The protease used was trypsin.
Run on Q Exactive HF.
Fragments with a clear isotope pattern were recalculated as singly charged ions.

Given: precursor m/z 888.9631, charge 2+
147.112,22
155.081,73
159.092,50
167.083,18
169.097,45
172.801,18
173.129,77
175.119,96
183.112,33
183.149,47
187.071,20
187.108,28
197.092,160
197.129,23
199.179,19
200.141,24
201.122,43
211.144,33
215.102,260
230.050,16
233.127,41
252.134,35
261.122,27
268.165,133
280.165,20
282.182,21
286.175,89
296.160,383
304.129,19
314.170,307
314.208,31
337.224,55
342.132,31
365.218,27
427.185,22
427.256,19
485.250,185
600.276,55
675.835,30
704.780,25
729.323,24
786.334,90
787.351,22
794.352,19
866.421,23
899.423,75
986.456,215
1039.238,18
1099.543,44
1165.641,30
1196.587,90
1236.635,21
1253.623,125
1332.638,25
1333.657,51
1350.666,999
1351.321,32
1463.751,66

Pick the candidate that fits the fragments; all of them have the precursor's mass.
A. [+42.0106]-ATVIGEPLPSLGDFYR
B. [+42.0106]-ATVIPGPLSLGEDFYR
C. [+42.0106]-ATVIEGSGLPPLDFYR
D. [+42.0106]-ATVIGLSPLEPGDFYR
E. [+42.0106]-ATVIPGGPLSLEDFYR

B; [+42.0106]-ATVIPGPLSLGEDFYR. Match counts for b and y ions: 9 for A, 16 for B, 9 for C, 9 for D and 12 for E.

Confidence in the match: confident, 99%
Ions assigned: y1 (175.119), y3 (485.250), y4 (600.276), y5 (729.323), y6 (786.334), y7 (899.423), y8 (986.456), y9 (1099.543), y10 (1196.587), y11 (1253.623), y12 (1350.666), y12^2 (675.835), y13 (1463.751), b2 (215.102), b3 (314.170), b4 (427.256), b2-H2O (197.092), b3-H2O (296.160), a2 (187.108), a3 (286.175), int(PG) (155.081), int(TV-CO) (173.129), int(TV-H2O) (183.112), int(IP-CO) (183.149), int(GE) (187.071), int(TV) (201.122), int(IP) (211.144), int(PGP) (252.134), int(IPG) (268.165), int(TVI) (314.208), int(IPGP) (365.218)